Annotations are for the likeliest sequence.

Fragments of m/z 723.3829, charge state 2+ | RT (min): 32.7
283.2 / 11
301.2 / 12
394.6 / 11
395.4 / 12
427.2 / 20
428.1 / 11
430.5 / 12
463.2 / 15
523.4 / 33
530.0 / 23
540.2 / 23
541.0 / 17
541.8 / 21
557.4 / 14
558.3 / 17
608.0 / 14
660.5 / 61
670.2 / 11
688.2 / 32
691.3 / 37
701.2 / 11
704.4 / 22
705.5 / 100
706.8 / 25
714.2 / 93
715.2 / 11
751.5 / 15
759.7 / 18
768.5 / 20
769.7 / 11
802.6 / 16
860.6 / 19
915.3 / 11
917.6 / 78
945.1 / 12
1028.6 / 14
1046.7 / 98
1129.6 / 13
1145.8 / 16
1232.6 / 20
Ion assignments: 660.5 y6, 759.7 y7 +V, 860.6 y8 +T, 917.6 y9 +G, 1046.7 y10 +E, 1145.8 y11 +V, 1232.6 y12 +S, 301.2 b3 +VNS, 1129.6 b11, 608.0 y12-H2O^2, 283.2 b3-H2O, 768.5 b8-H2O, 558.3 a6, 714.2 precursor-H2O^2
Peptide call: VNSVEGTVTELAAR, 99%
Mods: none; Error: -0.6 ppm; Intensity explained: 48%; Bonds covered: 8 of 13; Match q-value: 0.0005; Protein match: Preprotein translocase subunit SecA (CLNEO_27720, A0A136WBA4); Location: 42-55; Organism: Anaerotignum neopropionicum

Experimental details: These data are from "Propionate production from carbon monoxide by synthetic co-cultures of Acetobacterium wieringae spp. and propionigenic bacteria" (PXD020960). Organisms in this study: Acetobacterium wieringae and Anaerotignum neopropionicum DSM 3847. Cell pellets lysed in SDS buffer with sonication; 60 µg protein run shortly on SDS-PAGE, lane cut into four slices, reduced, alkylated, in-gel trypsin digested, C18 cleanup; nanoLC C18 reversed phase, LTQ-Orbitrap XL positive mode, data-dependent CID MS/MS, label-free quantitation. Proteins were proteolysed with trypsin. MS2 fragmentation method: CID. The fragment scans are low resolution (about ±0.5 m/z).